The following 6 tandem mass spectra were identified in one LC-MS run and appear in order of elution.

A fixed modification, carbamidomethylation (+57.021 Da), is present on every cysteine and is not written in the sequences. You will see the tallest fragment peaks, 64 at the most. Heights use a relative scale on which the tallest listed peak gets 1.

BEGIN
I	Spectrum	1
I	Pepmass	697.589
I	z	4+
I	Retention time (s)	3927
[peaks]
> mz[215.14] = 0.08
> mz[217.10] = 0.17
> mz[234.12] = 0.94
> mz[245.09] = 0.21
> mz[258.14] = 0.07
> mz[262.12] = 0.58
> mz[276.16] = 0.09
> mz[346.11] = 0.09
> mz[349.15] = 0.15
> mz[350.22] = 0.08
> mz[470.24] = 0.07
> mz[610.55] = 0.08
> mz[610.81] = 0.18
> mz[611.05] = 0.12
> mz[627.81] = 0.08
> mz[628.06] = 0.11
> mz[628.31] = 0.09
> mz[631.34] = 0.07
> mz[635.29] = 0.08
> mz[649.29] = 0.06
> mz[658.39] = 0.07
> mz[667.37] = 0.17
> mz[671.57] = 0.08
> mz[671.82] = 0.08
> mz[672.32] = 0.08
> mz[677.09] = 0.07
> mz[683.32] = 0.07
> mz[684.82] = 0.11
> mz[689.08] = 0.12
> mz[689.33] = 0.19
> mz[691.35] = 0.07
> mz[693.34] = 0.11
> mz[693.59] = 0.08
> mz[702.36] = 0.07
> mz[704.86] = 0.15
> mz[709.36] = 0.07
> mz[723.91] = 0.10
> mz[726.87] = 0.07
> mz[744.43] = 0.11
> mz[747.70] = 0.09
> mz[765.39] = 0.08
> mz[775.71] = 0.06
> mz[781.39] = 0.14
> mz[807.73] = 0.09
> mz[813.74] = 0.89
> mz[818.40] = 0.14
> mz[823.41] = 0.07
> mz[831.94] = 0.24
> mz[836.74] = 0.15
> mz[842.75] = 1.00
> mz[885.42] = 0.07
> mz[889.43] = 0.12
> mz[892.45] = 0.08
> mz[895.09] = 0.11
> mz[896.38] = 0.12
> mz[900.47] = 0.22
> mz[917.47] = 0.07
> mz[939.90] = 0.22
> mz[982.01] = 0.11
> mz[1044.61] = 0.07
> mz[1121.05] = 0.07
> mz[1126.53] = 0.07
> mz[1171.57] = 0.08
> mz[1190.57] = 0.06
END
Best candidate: NFSPTDYYHSEIPNTRPHEILEK - 0.99
Modifications: none
Bonds covered: 11 of 22
Source protein: Histone-lysine N-methyltransferase NSD3 (NSD3, Q9BZ95)
Location: 105-127
Residues the ladder does not order: N1-F2, S10-E11, P13-L21, E22-K23
Peaks accounted for: y21+++ at 842.75; a2 at 234.12; y20+++ at 813.74; b2 at 262.12; y14++ at 831.94; y15++ at 900.47; b2-NH3 at 245.09; y20++++ M+1 at 610.81; y11++ at 667.37; b3 at 349.15; y19+++ at 781.39; y16++ at 982.01; precursor-NH3++++ at 693.34; y12++ at 723.91; y18+++ at 747.70; y2 at 276.16; y20++++ at 610.55; precursor-NH3++++ M+1 at 693.59; y19++ at 1171.57; y17+++ at 709.36; y2-H2O at 258.14; y18++ at 1121.05

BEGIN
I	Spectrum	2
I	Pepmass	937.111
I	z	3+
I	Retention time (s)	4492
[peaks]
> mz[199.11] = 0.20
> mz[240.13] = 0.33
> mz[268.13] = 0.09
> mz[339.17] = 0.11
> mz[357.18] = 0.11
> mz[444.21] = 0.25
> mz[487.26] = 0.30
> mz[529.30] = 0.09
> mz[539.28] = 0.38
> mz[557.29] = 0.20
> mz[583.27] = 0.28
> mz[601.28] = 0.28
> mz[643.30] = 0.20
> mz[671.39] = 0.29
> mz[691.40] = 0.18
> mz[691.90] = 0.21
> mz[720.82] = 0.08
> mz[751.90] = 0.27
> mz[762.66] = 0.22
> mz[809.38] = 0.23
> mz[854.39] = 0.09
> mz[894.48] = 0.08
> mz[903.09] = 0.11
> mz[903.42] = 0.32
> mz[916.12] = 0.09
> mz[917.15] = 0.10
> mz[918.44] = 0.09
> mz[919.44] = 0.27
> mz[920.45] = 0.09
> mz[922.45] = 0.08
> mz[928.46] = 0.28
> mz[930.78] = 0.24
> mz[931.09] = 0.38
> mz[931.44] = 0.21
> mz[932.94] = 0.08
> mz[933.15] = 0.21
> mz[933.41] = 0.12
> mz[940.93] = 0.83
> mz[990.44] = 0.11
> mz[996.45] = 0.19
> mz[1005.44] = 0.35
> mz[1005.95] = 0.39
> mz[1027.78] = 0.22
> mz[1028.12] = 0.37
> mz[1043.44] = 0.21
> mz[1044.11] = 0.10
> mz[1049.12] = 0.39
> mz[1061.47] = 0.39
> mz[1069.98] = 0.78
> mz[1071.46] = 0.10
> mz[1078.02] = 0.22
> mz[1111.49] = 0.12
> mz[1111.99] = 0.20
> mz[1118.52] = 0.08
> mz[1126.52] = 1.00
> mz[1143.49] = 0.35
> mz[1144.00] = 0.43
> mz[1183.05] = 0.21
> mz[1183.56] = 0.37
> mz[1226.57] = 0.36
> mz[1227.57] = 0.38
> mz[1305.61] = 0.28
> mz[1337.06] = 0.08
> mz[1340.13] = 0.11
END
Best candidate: TPSASILEEPLTEQNHADCLDSAGPR isolated at M+1 - 0.90
Modifications: only the fixed ones
Bonds covered: 11 of 25
Source protein: Histone-lysine N-methyltransferase, H3 lysine-36 specific (NSD1, Q96L73)
Location: 1208-1233
Residues the ladder does not order: S3-A4, P10-E13, Q14-H16, D18-D21, S22-R26
Peaks accounted for: y20++ at 1126.52; y17++ at 940.93; y19++ at 1069.98; y10 at 1061.47; precursor-NH3+++ at 931.09; b6-H2O at 539.28; y21++ M+1 at 1183.56; y22++ at 1226.57; y25+++ M+1 at 903.42; y5 at 487.26; b9 at 928.46; y24++ at 1305.61; b5 at 444.21; precursor-H2O+++ at 930.78; y21++ at 1183.05; b6 at 557.29; b2 at 199.11; y18-H2O++ at 996.45; y25+++ at 903.09; y9 at 990.44; b4 at 357.18; b4-H2O at 339.17; b3-H2O at 268.13; a6 at 529.30; y13++ at 720.82

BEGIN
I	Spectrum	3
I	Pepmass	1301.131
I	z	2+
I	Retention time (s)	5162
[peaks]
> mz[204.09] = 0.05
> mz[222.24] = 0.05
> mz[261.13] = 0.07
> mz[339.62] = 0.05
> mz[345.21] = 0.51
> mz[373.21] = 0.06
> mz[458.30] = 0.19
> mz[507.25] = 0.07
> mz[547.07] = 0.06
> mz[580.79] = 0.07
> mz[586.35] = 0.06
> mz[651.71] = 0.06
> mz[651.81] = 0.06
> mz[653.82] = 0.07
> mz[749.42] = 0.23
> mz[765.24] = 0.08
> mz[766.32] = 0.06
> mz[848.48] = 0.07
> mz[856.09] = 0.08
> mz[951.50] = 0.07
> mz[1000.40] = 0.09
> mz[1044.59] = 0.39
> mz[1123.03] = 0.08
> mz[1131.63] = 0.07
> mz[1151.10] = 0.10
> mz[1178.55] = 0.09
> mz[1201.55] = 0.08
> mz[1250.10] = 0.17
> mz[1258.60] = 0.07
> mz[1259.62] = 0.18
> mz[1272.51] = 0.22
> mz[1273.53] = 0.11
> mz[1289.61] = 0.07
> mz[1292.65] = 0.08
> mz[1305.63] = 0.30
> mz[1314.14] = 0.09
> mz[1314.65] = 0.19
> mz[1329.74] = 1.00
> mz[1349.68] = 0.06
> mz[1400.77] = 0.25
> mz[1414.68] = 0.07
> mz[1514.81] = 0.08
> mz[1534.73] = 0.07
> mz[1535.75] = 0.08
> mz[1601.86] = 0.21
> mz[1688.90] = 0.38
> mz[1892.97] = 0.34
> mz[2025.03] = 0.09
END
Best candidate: LM(+15.99)ETSMGFSSNAPTSPVVYQLPTK - 0.90; alternatively LMETSM(+15.99)GFSSNAPTSPVVYQLPTK - 0.10
These differ only in where the modification sits.
Modifications: oxidation on M2
Bonds covered: 15 of 23
Source protein: MAX gene-associated protein (MGA, Q8IWI9)
Location: 837-860
Residues the ladder does not order: L1-M2, E3-M6, P13-T14, P16-V17, P22-K24
Peaks accounted for, taking the likeliest candidate: y12 at 1329.74; y3 at 345.21; y9 at 1044.59; y16 at 1688.90; y18 at 1892.97; y13 at 1400.77; y6 at 749.42; b12 at 1272.51; y15 at 1601.86; y4 at 458.30; b9 at 1000.40; y14 at 1514.81; y10 at 1131.63; y7 at 848.48; b2 at 261.13; b7 at 766.32; y5 at 586.35

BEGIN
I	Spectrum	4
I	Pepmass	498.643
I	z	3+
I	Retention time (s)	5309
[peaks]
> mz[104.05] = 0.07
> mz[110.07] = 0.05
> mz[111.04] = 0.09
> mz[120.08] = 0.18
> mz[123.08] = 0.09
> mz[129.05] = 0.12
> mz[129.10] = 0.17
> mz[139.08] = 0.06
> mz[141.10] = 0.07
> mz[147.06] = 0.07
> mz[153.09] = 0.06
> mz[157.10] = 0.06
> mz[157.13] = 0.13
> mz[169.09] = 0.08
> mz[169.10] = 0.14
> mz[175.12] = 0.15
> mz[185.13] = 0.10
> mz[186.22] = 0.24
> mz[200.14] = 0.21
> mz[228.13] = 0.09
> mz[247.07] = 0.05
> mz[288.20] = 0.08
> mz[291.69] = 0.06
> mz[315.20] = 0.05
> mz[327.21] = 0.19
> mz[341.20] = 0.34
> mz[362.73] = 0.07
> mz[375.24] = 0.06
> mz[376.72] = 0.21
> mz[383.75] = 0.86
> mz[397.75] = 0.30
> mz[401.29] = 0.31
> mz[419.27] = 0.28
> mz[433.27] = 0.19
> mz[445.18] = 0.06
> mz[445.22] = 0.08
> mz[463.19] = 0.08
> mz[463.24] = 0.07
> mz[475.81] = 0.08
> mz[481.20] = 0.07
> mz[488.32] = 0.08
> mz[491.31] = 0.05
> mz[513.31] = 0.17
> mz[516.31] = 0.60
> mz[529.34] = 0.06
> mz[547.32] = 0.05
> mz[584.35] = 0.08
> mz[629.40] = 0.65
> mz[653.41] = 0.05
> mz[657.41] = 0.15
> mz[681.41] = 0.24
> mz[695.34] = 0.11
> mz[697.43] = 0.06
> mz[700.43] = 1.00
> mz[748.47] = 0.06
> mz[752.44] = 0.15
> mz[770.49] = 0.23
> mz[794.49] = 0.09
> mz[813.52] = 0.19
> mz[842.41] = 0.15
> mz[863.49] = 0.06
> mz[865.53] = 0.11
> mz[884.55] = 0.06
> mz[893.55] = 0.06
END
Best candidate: DRKLPAIALDLLR - 0.99
Modifications: none
Bonds covered: 9 of 12
Source protein: Myb-binding protein 1A (MYBBP1A, Q9BQG0)
Location: 261-273
Residues the ladder does not order: D1-L4
Peaks accounted for: y6 at 700.43; y5 at 629.40; y4 at 516.31; b6++ at 341.20; y3 at 401.29; b7++ at 397.75; b6 at 681.41; y7 at 813.52; b8++ at 433.27; b4 at 513.31; y1 at 175.12; int(PA) at 169.10; int(AI-CO) at 157.13; b8 at 865.53; int(AI) at 185.13; b7 at 794.49; y2 at 288.20; int(PA-CO) at 141.10; y8 at 884.55; b10++ at 547.32; a6 at 653.41; y5++ at 315.20; y9++ at 491.31

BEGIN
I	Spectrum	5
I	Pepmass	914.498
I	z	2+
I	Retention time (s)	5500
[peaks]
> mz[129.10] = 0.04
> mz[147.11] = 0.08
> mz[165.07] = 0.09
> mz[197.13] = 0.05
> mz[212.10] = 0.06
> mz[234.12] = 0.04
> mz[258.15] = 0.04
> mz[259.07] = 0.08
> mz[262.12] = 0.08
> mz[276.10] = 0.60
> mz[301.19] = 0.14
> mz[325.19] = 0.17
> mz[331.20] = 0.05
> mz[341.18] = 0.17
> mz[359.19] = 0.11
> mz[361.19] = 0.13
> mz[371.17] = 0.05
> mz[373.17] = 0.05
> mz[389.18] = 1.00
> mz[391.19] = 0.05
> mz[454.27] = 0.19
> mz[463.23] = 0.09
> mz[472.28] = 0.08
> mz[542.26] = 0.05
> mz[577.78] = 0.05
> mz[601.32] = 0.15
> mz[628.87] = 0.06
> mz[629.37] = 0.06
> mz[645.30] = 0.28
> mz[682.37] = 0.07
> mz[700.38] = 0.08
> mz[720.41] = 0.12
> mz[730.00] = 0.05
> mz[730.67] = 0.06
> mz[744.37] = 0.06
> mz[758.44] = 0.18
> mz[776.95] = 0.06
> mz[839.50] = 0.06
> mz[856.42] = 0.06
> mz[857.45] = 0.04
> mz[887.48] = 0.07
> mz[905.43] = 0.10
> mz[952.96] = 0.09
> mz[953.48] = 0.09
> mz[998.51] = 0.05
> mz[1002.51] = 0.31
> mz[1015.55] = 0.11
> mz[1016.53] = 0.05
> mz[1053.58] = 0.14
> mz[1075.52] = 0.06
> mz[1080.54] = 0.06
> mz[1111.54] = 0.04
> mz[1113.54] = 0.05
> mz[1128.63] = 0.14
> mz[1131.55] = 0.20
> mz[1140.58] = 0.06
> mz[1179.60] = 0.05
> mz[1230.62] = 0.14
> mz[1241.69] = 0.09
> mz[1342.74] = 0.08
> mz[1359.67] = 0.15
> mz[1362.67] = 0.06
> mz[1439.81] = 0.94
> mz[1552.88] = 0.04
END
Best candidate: M(+15.99)QIPTLLQEPLSNSLK - 0.99
Modifications: oxidation on M1
Bonds covered: 9 of 15
Source protein: Transcriptional regulator Kaiso (ZBTB33, Q86T24)
Location: 375-390
Residues the ladder does not order: M1-Q2, P10-L15
Peaks accounted for: b3 at 389.18; y13 at 1439.81; b2 at 276.10; y7 at 758.44; b3-CH4SO at 325.19; y10 at 1128.63; a3 at 361.19; y13++ at 720.41; y9 at 1015.55; y11 at 1241.69; b6 at 700.38; b2-NH3 at 259.07; y12 at 1342.74; y1 at 147.11; y8 at 887.48; b6-H2O at 682.37; y14++ at 776.95; b2-CH4SO at 212.10; y9-NH3 at 998.51; b3-H2O at 371.17; y1-H2O at 129.10; y14 at 1552.88

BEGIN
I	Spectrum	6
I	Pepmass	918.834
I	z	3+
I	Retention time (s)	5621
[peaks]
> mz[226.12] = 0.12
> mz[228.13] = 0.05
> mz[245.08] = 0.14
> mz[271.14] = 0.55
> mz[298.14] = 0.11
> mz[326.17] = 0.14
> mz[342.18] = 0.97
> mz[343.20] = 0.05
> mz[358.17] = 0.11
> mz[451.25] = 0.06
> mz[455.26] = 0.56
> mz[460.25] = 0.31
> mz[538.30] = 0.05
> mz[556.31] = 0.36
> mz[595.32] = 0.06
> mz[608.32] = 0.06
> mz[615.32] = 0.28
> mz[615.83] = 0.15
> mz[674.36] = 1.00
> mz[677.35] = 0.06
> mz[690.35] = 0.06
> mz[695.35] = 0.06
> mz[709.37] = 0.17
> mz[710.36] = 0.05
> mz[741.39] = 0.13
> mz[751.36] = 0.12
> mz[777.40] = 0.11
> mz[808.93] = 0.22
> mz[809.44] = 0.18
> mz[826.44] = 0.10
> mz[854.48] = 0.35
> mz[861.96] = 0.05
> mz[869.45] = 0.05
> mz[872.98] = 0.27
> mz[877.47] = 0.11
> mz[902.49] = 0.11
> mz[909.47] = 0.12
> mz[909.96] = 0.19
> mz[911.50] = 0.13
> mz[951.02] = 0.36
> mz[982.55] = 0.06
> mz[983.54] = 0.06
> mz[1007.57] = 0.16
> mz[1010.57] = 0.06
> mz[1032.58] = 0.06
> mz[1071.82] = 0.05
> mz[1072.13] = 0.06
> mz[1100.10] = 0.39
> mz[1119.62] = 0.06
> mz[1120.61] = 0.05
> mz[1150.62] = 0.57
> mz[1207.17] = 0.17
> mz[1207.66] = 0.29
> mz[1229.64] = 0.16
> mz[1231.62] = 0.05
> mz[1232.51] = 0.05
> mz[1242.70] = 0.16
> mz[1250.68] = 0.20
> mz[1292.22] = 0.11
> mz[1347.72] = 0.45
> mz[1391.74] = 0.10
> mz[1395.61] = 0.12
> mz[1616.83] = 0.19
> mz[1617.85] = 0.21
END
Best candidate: (+43.01)-QVAITGQLGVKPQTGNSIPLTATNFR - 0.99
Modifications: carbamylation on the N-terminus
Bonds covered: 16 of 25
Source protein: Nuclear factor related to kappa-B-binding protein (NFRKB, Q6P4R8)
Location: 921-946
Residues the ladder does not order: G6-Q7, P12-Q13, T14-N16, P19-L20, A22-R26
Peaks accounted for: b3 at 342.18; y22++ at 1150.62; b4 at 455.26; b2 at 271.14; y21++ at 1100.10; y18++ at 951.02; b5 at 556.31; b8 at 854.48; y8++ at 460.25; y16++ at 872.98; y15++ at 808.93; y15 at 1616.83; b16-H2O++ at 809.44; y23++ at 1207.17; y6 at 709.37; y24++ at 1242.70; y19++ at 1007.57; b7 at 741.39; b9 at 911.50; int(PQ) at 226.12; y25++ at 1292.22; y13 at 1391.74; y9 at 1032.58; y10 at 1119.62; b10 at 1010.57; b6-H2O at 595.32; y8-H2O++ at 451.25; y5 at 608.32; int(AITG) at 343.20; b17++ at 861.96; b5-H2O at 538.30

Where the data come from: The sample originates from Homo sapiens. Sample details: strain: U2OS; treatment: hydroxyurea; time: 24 h; extract: His10-SUMO-2 conjugate purification (denaturing). Digestion: trypsin. Fragmented using HCD.